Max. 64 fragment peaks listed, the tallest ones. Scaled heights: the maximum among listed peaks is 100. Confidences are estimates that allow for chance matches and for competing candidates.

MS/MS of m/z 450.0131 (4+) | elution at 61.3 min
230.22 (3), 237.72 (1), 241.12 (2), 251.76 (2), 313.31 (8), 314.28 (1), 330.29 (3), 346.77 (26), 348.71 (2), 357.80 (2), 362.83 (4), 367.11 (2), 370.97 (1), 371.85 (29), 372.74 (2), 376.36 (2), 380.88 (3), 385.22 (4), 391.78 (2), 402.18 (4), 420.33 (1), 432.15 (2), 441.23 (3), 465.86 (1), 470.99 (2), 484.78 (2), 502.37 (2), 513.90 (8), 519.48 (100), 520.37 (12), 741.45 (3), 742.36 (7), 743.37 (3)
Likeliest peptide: EESGK[TMT6plex]PGAHVTVK[TMT6plex]
Assignment confidence: near certain
Formula: C73[13C]8H135N19[15N]2O24
Monoisotopic mass: 1796.0198 Da
Precursor mass error: +1.9 ppm
Bonds covered: 1 of 12
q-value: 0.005
Taxon: Homo sapiens
Annotated peaks: 519.48 y8++, 346.77 y8+++, 380.88 b5++, 385.22 b4-H2O, 742.36 b5-H2O, 371.85 b5-H2O++

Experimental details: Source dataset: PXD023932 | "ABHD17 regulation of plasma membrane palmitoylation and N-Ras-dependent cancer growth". The specimen is from Homo sapiens. Experimental condition: strain: OCI-AML3; material: cells. Proteolysis was carried out with trypsin. The technique used to fragment the peptides was CID. Fragment tolerance: 0.5 m/z.